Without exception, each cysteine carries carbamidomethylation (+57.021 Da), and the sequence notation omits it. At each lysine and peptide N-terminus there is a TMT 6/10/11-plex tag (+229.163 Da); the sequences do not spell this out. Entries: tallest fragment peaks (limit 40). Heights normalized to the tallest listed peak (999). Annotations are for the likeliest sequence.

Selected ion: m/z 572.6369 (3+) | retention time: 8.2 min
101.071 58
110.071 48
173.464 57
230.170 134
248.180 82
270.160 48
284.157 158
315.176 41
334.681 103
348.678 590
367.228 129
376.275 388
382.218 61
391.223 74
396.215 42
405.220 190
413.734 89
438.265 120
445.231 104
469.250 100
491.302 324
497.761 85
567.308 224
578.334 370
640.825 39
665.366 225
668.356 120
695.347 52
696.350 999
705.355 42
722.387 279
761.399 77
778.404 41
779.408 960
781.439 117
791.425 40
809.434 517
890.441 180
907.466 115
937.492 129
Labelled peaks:
101.071: Imm-Q
110.071: Imm-H
230.170: tag ion
284.157: b3²⁺
348.678: b4²⁺
367.228: b1
376.275: y1
396.215: b5-H2O²⁺
405.220: b5²⁺
438.265: b2
445.231: y7-H2O²⁺
469.250: b6²⁺
491.302: y2
497.761: b7²⁺
567.308: b3
578.334: y3
665.366: y4
668.356: a4
696.350: b4
705.355: y5-NH3
722.387: y5
761.399: y6-H2O
779.408: y6
781.439: a5
791.425: b5-H2O
809.434: b5
890.441: y7-NH3
907.466: y7
937.492: b6
Match: HAEELQGGSSDK (near certain)
PTMs: only the fixed ones; Monoisotopic mass: 1714.8892 Da; Intensity explained: 91%; Cleavages seen: 11 of 11; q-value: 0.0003; From protein: Uncharacterized protein (CTHT_0043130, G0SAQ6); Species: Chaetomium thermophilum; Measured neutral mass: 1714.889 Da

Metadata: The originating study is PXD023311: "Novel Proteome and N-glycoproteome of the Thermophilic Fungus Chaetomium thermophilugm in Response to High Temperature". organism=Thermochaetoides thermophila. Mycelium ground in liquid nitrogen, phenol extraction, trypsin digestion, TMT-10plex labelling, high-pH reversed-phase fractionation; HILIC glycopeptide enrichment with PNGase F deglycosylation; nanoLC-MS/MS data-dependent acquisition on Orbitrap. Sample details: strain: CGMCC 3.17990; material: mycelium; medium: CCM medium; time: 3 days growth; temperature: 30, 50 and 55 °C mixed in one TMT set; fraction: 1. Proteolytic enzyme: trypsin. MS2 spectra: HCD, acquired on Q Exactive Plus.